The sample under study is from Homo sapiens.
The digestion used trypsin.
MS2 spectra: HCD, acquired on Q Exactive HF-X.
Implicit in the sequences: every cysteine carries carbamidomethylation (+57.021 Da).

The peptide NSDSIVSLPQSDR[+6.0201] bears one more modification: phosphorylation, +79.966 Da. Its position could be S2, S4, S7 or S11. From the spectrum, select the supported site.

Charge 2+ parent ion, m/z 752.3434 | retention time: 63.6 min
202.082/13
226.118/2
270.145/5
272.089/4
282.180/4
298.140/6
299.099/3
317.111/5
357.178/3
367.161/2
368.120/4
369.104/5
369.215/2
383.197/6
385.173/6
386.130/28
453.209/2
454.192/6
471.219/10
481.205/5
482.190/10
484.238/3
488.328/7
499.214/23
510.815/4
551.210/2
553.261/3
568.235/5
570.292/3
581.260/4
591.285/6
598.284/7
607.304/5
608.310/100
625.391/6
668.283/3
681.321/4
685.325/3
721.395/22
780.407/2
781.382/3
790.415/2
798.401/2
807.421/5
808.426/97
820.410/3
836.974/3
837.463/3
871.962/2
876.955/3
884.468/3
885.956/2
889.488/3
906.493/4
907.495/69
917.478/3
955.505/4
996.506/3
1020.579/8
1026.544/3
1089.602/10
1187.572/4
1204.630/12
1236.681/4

Take b2+ at 202.082, b3+ at 317.111 and y10+ at 1187.572: this evidence fits S4 and not S2. Compatible with y7+ at 808.426, y8+ at 907.495 and y9+ at 1020.579: S4. Not compatible: S7. Looking at y5+ at 608.310, y7+ at 808.426 and y8+ at 907.495, the match is with S4, not with S11. The modification sits at S4, so the peptide is NSDS[+79.9663]IVSLPQSDR[+6.0201].

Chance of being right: 99%
Peak labels: 383.197: y3+, 608.310: y5+, 721.395: y6+, 808.426: y7+, 907.495: y8+, 1020.579: y9+, 1187.572: y10+, 202.082: b2+, 317.111: b3+, 591.285: y5-NH3+, 790.415: y7-H2O+, 889.488: y8-H2O+, 1089.602: y10-H3PO4+, 1204.630: y11-H3PO4+, 299.099: b3-H2O+, 386.130: b4-H3PO4+, 499.214: b5-H3PO4+, 598.284: b6-H3PO4+, 798.401: b8-H3PO4+, 226.118: internal PQ